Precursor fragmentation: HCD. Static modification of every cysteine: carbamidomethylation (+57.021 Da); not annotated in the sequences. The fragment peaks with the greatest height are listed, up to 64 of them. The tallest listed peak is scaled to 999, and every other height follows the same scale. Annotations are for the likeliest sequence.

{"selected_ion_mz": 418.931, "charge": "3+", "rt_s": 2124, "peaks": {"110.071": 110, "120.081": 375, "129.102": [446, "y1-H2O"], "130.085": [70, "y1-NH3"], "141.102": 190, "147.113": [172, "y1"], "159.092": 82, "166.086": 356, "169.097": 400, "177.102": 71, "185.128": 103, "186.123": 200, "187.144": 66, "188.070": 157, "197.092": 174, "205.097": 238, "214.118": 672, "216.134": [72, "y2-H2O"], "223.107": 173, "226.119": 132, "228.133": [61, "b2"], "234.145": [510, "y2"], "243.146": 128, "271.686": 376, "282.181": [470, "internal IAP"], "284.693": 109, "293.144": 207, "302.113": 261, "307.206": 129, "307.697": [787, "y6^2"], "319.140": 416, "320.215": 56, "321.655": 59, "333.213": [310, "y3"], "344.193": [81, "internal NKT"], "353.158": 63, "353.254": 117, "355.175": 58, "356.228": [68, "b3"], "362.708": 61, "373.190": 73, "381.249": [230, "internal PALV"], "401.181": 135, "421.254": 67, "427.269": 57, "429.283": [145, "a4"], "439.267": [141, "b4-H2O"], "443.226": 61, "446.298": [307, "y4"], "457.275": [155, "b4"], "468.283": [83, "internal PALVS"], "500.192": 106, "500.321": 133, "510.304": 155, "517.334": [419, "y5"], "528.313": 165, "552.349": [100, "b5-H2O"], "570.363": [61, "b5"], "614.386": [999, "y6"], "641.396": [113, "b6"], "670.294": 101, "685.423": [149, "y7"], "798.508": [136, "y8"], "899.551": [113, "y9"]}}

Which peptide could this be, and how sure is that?
INKTIAPALVSK (confidence 0.99)

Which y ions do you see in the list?
y1, y2, y3, y4, y5, y6, y7, y8 and y9.

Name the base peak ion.
m/z 614.386 is due to y6, that is, the last 6 residues (PALVSK), charge 1+.

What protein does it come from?
Alpha-enolase (ENO1, P06733), residues 69 to 80.

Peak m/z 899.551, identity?
m/z 899.551 is y9: the last 9 residues (TIAPALVSK), charge 1+.